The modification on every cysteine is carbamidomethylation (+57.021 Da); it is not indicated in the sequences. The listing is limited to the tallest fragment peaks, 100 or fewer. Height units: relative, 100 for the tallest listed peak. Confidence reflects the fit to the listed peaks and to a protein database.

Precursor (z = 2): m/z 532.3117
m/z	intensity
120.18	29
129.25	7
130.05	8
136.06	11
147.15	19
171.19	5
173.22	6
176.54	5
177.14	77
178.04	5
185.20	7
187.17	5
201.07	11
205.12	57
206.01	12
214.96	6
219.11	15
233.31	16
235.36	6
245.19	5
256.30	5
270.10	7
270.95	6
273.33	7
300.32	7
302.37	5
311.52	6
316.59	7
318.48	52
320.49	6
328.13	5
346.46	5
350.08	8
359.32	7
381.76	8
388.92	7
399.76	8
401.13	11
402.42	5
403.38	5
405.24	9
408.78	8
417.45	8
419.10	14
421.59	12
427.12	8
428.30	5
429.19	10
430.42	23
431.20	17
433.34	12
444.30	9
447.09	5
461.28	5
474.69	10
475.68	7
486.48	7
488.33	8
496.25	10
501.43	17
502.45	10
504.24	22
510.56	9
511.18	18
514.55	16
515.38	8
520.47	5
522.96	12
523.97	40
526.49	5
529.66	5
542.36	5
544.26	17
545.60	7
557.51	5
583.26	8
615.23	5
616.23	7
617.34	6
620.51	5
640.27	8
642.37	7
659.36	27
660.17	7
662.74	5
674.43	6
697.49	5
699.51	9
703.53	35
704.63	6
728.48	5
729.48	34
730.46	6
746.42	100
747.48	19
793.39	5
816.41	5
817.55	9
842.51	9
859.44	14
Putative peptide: GFLSDLLK[Carbamyl]K
Posterior probability: 0.90
PTMs: carbamylation on K8
Mass error: +1.4 ppm
Bond coverage: 5 of 8
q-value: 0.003
Protein match: Calretinin (Calb2, Q08331)
Protein's organism: Mus musculus
Measured neutral mass: 1062.609 Da
Fragment assignments:
746.42: y6
177.14: a2
205.12: b2
318.48: y2 or b3
120.18: F immonium
659.36: y5
430.42: y7++
747.48: y6 13C
147.15: y1
544.26: y4
859.44: y7
405.24: b4
842.51: y7-NH3
130.05: y1-NH3
660.17: y5 13C
642.37: y5-NH3
615.23: b6-H2O
187.17: b2-H2O

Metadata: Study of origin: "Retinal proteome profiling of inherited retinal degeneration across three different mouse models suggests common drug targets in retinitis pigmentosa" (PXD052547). Sample: Mus musculus. Digested with trypsin. Fragment spectra were generated by HCD and measured on Orbitrap Fusion Lumos. Fragment m/z values are accurate only to about 0.5.